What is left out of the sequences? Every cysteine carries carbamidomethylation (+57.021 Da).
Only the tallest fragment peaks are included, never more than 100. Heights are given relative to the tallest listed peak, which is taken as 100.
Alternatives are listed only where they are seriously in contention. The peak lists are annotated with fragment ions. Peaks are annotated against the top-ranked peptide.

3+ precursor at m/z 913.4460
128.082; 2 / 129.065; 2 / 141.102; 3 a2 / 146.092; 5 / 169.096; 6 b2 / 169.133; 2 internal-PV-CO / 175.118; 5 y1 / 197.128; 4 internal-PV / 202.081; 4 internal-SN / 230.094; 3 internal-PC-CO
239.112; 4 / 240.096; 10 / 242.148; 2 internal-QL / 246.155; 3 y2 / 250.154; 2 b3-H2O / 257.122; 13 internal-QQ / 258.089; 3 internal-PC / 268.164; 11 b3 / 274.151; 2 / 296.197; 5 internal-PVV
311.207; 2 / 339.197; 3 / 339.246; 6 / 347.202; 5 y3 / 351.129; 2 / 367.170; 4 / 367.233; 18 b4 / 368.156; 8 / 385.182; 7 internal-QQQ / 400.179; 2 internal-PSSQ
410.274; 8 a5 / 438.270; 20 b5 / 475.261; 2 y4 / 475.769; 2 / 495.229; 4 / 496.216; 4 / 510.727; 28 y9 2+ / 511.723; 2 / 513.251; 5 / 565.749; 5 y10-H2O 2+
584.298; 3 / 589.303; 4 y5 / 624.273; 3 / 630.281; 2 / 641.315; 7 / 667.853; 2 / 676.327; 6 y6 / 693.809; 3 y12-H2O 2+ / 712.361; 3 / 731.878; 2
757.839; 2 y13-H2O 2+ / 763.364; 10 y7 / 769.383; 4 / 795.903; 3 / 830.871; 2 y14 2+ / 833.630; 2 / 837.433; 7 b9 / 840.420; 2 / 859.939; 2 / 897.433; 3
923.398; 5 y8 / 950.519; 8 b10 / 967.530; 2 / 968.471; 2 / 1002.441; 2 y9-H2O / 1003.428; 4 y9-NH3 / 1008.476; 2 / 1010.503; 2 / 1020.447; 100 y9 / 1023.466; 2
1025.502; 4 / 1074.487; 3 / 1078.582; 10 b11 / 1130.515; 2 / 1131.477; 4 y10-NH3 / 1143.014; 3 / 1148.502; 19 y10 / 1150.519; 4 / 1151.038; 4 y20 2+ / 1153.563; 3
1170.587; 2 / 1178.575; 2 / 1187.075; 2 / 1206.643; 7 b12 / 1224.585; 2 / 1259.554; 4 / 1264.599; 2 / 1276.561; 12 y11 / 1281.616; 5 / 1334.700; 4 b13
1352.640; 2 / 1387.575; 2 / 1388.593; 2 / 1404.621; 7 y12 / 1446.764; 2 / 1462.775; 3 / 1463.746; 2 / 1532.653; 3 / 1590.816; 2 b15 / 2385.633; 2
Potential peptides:
1) APVVAPSSQLQQQQQQPCSSNQTAR: 0.99
Mods: only the fixed ones
Formula: C111H184N38O41S
Theoretical neutral mass: 2737.3202 Da
Mass error: -1.5 ppm
Backbone bonds with an ion: 20 of 24
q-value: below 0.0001
Measured neutral mass: 2737.316 Da

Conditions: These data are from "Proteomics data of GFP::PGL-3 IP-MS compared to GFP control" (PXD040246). Taxonomy: Caenorhabditis elegans. Conditions of this sample: material: embryos; treatment: heat stress (26 °C); extract: GFP-Trap immunoprecipitation. Digestion enzyme: trypsin. The measurements used Orbitrap Exploris 480 as the mass spectrometer and HCD for fragmentation.